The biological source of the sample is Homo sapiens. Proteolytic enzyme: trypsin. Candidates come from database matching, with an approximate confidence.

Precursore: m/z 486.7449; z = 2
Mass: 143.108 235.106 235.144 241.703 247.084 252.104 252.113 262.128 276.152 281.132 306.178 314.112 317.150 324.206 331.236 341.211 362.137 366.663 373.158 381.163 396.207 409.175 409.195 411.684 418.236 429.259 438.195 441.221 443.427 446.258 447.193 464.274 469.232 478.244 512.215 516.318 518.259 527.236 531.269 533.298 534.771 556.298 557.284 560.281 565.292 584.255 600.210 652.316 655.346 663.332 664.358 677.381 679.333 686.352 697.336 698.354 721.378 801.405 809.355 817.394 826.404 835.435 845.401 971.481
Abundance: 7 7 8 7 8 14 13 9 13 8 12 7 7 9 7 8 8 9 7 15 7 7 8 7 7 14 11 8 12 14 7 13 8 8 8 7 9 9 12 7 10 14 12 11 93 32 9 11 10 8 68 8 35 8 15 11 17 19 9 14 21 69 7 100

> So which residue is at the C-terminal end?
The residue is lysine (K).

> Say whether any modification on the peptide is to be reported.
None to report.

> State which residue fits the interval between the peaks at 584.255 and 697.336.
Measured gap 113.081 versus residue mass 113.084: a match to leucine or isoleucine (L/I).

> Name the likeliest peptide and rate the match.
HNFQGIEK, probability 0.99

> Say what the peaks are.
y2 (276.152) | y4 (446.258) | y6 (721.378) | y7 (835.435) | b2 (252.113) | b4 (527.236) | b5 (584.255) | b6 (697.336) | y5-H2O (556.298) | y5-NH3 (557.284) | b3-H2O (381.163) | b6-H2O (679.333) | b7-NH3 (809.355) | parent-NH3 2+ (478.244) | NFQG internal (447.193)